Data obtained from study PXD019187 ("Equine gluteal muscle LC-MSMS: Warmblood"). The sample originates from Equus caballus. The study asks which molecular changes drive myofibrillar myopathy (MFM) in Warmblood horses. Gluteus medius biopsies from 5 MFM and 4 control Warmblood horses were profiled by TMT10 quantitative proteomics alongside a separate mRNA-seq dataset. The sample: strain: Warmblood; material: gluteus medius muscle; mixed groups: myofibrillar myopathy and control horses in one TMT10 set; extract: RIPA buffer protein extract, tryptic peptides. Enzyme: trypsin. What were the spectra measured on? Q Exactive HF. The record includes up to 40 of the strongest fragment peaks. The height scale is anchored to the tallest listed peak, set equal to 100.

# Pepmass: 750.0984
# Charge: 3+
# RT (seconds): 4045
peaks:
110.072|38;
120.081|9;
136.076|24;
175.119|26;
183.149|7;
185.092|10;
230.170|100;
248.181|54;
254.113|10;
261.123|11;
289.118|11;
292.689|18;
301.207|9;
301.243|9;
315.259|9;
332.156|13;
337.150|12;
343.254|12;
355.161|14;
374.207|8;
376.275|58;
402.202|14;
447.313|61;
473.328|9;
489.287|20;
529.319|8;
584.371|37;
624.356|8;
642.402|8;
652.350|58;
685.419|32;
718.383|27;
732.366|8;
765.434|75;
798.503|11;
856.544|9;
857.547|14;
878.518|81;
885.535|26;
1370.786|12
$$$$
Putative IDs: {"[TMT6plex]-ATSYILPSSTLSLTHAK[TMT6plex]": "firm, 99%"}
PTMs: a TMT 6/10/11-plex tag on the N-terminus and a TMT 6/10/11-plex tag on K17
Formula: C96[13C]8H172N22[15N]2O30
Calculated monoisotopic mass: 2247.2880 Da
Error: -6.5 ppm
Intensity explained: 69%
Protein: Nebulin (NEB, F6U1P4)
Position in protein: 5924-5940
Organism: Equus caballus
Neutral mass: 2247.273 Da
Residues whose order the peaks leave open: T2-S3, P7-L11
Matched peaks:
m/z 376.275: y1
m/z 447.313: y2
m/z 584.371: y3
m/z 292.689: y3(2+)
m/z 685.419: y4
m/z 798.503: y5
m/z 885.535: y6
m/z 1370.786: y11
m/z 301.207: b1
m/z 489.287: b3
m/z 652.350: b4
m/z 765.434: b5
m/z 878.518: b6
m/z 624.356: a4
m/z 185.092: int PS
m/z 110.072: Imm-H
m/z 136.076: Imm-Y
m/z 230.170: cleaved tag